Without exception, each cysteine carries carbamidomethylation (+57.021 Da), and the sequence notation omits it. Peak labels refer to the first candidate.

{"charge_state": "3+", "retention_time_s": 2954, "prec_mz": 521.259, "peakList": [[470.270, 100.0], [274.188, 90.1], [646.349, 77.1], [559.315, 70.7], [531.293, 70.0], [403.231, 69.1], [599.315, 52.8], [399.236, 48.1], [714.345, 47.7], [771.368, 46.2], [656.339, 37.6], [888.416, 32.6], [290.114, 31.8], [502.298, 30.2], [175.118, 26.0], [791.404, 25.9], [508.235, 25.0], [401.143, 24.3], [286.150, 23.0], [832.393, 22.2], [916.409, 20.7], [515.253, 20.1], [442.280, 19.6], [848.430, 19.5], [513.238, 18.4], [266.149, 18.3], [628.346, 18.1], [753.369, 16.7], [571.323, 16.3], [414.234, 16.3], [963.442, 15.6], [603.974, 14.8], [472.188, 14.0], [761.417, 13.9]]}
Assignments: 175.118 y1 +R | 274.188 y2 +V | 403.231 y3 +E | 502.298 y4 +V | 559.315 y5 +G | 628.346 y6 +S[-18.0106] | 791.404 y7 +Y | 848.430 y8 +G | 963.442 y9 +D | 286.150 b2 +RE | 399.236 b3 +L | 470.270 b4 +A | 599.315 b5 +E | 714.345 b6 +D | 771.368 b7 +G | 916.409 b8-H2O | 442.280 a4 | 571.323 a5 | 515.253 p-H2O^3 | 290.114 internal GYS[-18.0106]
Top candidate: RELAEDGYS[-18.0106]GVEVR, tentative
Measured neutral mass: 1560.755 Da

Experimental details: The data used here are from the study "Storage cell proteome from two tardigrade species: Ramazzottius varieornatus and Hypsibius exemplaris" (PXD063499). The study's record names Ramazzottius varieornatus and Hypsibius exemplaris. Sample details: material: storage cells; treatment: starved 48 h. Digestion protease: trypsin. These are HCD spectra acquired on Orbitrap Exploris 480.